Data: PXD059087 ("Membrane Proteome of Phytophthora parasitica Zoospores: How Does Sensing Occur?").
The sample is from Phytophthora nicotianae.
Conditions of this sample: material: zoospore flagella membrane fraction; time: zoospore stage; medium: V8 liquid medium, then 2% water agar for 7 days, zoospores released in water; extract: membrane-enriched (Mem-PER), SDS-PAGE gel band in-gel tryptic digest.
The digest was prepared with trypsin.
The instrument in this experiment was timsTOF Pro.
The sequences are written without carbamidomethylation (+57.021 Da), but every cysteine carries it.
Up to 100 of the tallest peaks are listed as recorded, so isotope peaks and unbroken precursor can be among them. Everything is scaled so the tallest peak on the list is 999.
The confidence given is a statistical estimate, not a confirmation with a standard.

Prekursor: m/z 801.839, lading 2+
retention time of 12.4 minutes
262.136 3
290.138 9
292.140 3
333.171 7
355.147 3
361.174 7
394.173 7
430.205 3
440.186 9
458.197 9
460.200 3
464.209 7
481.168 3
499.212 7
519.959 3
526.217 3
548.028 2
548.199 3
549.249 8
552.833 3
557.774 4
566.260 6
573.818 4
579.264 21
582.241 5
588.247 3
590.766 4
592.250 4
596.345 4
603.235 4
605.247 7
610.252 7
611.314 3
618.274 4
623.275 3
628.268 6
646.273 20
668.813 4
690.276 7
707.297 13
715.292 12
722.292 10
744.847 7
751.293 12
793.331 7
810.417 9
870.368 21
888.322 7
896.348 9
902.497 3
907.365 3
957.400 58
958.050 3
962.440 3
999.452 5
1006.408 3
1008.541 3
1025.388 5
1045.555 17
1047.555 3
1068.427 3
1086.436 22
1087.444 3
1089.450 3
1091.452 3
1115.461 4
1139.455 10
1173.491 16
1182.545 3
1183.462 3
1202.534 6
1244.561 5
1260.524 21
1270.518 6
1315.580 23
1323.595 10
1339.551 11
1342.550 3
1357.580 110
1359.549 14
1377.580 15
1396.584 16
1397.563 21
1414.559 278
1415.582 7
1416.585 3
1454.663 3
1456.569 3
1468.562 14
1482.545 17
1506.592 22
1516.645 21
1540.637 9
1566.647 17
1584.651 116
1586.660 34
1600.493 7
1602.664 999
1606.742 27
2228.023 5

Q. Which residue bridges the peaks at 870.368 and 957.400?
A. The peaks are 87.032 apart, matching serine (S) with residue mass 87.032.

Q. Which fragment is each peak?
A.
* 262.14 = y2
* 499.21 = b6-H2O
* 618.27 = a7
* 628.27 = b7-H2O
* 646.27 = b7
* 690.28 = y6-NH3
* 707.30 = y6
* 715.29 = b8-H2O
* 793.33 = prec-NH3^2
* 870.37 = y7
* 957.40 = y8
* 1006.41 = b10-H2O
* 1068.43 = y9-H2O
* 1086.44 = y9
* 1087.44 = y9 iso1
* 1139.46 = b11
* 1173.49 = y10
* 1260.52 = y11
* 1270.52 = b12
* 1339.55 = y12-H2O
* 1357.58 = y12
* 1396.58 = y13-H2O
* 1397.56 = y13-NH3
* 1414.56 = y13
* 1456.57 = b14
* 1602.66 = prec

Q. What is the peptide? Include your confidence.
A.
  STGPSSESYQDMADK	high